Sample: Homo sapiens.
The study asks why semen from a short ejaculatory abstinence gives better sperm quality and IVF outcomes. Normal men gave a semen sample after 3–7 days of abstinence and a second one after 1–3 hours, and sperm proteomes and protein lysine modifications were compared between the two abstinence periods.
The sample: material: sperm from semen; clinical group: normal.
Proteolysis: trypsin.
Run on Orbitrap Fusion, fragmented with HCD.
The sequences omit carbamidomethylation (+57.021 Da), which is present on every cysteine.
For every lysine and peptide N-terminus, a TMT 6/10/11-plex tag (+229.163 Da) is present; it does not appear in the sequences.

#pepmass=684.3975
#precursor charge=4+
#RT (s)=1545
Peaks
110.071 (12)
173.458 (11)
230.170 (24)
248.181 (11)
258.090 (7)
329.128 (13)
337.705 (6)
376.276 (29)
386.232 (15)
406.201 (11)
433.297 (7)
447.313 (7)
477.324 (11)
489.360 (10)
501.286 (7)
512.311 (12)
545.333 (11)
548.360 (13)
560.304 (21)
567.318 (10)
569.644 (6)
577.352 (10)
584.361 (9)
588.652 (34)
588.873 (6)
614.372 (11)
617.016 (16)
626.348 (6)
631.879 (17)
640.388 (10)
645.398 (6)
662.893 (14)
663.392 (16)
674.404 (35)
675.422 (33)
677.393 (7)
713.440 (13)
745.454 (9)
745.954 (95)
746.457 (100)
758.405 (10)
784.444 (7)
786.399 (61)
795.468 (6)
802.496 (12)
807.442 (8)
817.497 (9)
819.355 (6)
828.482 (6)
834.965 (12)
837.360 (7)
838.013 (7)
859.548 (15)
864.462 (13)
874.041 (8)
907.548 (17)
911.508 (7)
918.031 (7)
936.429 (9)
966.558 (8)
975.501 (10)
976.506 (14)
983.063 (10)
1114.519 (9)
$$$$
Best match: TWLAEHKPLVLCGPPGSGK (prob. 0.99)
Mods: only the fixed ones | Formula: C117[13C]12H207N28[15N]3O31S | Error: +0.0 ppm | Explained intensity: 22% | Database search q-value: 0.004 | Organism: Homo sapiens | Precursor neutral mass: 2733.561 Da | Specificity: one end was not made by the enzyme | Residues the ladder does not order: T1-K7, P8-L9, G16-S17
Labelled peaks: y5 at 674.404 | y1 at 376.276 | whole tag at 230.170 | b7²⁺ M+1 at 663.392 | y6²⁺ at 386.232 | b7²⁺ at 662.893 | immonium H at 110.071 | b9³⁺ at 512.311 | b10³⁺ at 545.333 | y4 at 577.352 | b10²⁺ at 817.497 | b11²⁺ at 874.041 | y2 at 433.297 | y5²⁺ at 337.705 | y7 at 828.482